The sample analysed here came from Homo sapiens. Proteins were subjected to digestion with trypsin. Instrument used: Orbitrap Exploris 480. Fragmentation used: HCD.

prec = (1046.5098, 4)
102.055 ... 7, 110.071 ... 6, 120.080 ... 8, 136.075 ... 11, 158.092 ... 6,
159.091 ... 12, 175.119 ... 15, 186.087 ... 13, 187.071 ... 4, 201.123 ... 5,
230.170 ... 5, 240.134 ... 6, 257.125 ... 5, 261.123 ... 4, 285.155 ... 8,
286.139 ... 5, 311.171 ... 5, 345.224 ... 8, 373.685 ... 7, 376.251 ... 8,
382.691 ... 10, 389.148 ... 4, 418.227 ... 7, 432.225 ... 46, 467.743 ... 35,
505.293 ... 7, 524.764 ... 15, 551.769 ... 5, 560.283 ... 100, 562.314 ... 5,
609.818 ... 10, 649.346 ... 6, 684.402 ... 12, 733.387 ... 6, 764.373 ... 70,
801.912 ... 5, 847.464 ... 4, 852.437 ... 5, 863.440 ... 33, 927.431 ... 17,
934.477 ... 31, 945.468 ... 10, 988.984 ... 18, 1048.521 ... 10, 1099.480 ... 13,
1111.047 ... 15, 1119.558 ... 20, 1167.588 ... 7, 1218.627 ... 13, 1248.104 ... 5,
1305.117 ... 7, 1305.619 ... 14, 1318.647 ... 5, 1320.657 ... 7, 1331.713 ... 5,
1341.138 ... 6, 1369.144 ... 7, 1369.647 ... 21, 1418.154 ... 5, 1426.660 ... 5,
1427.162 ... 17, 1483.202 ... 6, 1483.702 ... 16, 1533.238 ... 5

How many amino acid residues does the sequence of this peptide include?
A total of 34 residues.

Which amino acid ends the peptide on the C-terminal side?
Arginine [R].

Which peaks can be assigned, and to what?
175.12 y1 +R | 345.22 y3 +AV | 684.40 y6 +PLE | 927.43 y7 +Y(ph) | 1099.48 y9 +GD | 801.91 y11++ +AK(tmtpro) | 852.44 y12++ +T | 945.47 y14++ +GE | 988.98 y15++ +S | 1111.05 y17++ +ML | 1167.59 y18++ +I | 1305.12 y20++ +DC(cam) | 1369.14 y22++ +GA | 1426.66 y23++ +D | 1483.20 y24++ +L | 376.25 b1 +(tmtpro)-A | 505.29 b2 +E | 562.31 b3 +G | 649.35 b4 +S | 764.37 b5 +D | 863.44 b6 +V | 934.48 b7 +A | 1048.52 b8 +N | 1119.56 b9 +A | 1218.63 b10 +V | 1331.71 b11 +L | 158.09 y1-NH3 | 1418.15 y23-NH3++ | 186.09 int. AN | 187.07 int. EG | 201.12 int. LS | 257.13 int. ANA | 285.16 int. VAN | 286.14 int. DVA | 389.15 int. DC(cam)I | 102.06 imm(E) | 136.08 imm(Y) | 1305.62 y20++ isotope | 1369.65 y22++ isotope | 1483.70 y24++ isotope

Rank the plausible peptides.
(tmtpro)-AEGSDVANAVLDGADC(cam)IMLSGETAK(tmtpro)GDY(ph)PLEAVR
Confidence: 99%

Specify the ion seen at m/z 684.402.
The peak at m/z 684.402 is the ion y6, which here means the last 6 residues (PLEAVR), charge 1+.

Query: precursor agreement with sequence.
The theoretical value, m/z 1046.5110, yields a relative error of -1.1 ppm.

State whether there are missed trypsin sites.
1 missed: after K25.

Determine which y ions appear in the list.
y1, y3, y6, y7, y9, y11, y12, y14, y15, y17, y18, y20, y22, y23 and y24.